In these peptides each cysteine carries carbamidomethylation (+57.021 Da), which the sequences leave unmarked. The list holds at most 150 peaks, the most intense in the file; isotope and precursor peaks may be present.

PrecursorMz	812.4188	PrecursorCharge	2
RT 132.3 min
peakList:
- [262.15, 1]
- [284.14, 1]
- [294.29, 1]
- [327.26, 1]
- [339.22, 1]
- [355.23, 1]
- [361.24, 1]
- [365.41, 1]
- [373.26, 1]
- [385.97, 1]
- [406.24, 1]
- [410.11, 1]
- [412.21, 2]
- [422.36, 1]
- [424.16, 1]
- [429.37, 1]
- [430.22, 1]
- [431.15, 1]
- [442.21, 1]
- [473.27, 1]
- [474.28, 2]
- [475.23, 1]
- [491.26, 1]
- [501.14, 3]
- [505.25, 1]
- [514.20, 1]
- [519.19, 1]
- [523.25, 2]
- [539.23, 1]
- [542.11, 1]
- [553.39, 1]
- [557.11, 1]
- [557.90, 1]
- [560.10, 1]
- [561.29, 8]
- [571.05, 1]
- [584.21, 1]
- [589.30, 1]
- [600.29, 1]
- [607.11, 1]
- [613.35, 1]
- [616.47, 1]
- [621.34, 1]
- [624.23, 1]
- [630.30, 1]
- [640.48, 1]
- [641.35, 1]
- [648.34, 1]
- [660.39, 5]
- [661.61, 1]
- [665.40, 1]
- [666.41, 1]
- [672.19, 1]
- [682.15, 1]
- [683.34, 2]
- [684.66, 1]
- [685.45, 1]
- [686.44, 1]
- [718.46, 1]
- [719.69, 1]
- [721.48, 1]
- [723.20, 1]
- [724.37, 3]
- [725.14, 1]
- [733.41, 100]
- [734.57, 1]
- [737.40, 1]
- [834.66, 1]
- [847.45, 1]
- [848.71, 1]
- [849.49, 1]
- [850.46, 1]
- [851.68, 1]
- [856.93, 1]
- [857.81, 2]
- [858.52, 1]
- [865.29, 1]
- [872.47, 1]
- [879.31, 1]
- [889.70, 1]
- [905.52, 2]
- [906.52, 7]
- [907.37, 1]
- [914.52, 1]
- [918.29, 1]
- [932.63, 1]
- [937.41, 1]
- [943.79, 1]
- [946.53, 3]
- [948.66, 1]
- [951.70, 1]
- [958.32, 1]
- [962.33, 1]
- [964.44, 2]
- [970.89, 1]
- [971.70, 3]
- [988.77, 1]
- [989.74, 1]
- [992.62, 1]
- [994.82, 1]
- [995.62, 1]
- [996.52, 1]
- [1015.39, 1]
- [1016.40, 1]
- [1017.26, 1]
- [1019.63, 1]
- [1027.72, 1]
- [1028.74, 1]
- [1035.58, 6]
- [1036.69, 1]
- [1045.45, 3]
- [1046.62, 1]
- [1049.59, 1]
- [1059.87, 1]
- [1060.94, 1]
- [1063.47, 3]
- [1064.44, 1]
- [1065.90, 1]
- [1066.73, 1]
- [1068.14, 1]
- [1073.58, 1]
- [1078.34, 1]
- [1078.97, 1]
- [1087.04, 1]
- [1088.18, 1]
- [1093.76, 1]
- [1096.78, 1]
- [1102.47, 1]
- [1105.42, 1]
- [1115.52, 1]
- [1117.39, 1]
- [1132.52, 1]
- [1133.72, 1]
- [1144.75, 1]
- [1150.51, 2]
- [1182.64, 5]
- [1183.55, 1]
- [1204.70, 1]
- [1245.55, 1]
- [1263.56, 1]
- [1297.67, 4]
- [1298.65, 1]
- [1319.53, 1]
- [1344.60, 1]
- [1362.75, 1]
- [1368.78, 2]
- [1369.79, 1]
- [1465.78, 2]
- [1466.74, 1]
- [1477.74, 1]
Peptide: GTPADFEFVVSLVDK
Confidence: confident
Other contenders: none
Calculated mass: 1622.8192 Da
Bonds covered: 8 of 14
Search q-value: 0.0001
Protein match: Chemotaxis protein (mcp, Q6MIA9)
Protein positions: 144-158
Organism: Bdellovibrio bacteriovorus
Observed mass: 1622.823 Da
Order not fixed by the main ion series: G1-T2, F8-V9, S11-K15
Peaks accounted for: 733.41 -> y13++, 906.52 -> y8, 1035.58 -> y9, 660.39 -> y6, 1182.64 -> y10, 1297.67 -> y11, 1045.45 -> b10-H2O, 724.37 -> y13-H2O++, 1063.47 -> b10, 946.53 -> b9-H2O, 1465.78 -> y13, 1368.78 -> y12, 1036.69 -> y9 isotope, 907.37 -> y8 isotope, 1298.65 -> y11 isotope, 1046.62 -> b10-H2O isotope, 1183.55 -> y10 isotope, 1369.79 -> y12 isotope, 1064.44 -> b10 isotope, 1466.74 -> y13 isotope

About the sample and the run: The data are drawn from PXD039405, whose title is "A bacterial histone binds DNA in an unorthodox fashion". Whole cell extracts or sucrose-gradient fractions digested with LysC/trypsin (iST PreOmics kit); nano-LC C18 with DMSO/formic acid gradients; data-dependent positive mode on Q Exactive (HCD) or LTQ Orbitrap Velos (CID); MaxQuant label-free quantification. The sample: organism: Bdellovibrio bacteriovorus; material: cells; extract: sucrose gradient top fraction (soluble cytosolic proteins); method: LTQ Orbitrap Velos, CID, 120 min stepped gradient. The peptides come from proteins digested with trypsin. Acquired with CID fragmentation. The fragment scans are low resolution (about ±0.5 m/z).